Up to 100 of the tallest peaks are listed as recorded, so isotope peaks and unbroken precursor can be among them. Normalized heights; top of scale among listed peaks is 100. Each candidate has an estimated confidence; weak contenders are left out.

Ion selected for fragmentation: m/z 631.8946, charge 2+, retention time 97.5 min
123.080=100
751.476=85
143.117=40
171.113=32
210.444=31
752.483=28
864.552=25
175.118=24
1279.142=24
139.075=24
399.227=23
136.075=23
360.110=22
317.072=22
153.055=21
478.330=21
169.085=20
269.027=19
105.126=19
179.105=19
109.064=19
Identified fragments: 175.118 is y1, 751.476 is y7, 864.552 is y8, 171.113 is b2, 399.227 is b4, 143.117 is a2, 752.483 is y7 iso1
Best match: AVLDLPVPVLAR
Chance of being right: 0.90
Elemental formula: C59H103N15O15
Calculated monoisotopic mass: 1261.7758 Da
Source protein: Eukaryotic translation initiation factor 3 subunit K (PHATRDRAFT_33885, B7FU51)
Residues: 170-181
Species: Phaeodactylum tricornutum
Neutral mass: 1261.775 Da
Order not fixed by the main ion series: A1-V2, L3-D4, P6-A11

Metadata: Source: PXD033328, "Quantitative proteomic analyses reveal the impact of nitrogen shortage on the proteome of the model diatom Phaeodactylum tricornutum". The analysed material came from Phaeodactylum tricornutum. Conditions of this sample: strain: Pt1 CCMP2561; material: cells; time: 7 days. The proteins had been digested by trypsin. The instrument was Q Exactive HF, and the fragmentation method was HCD.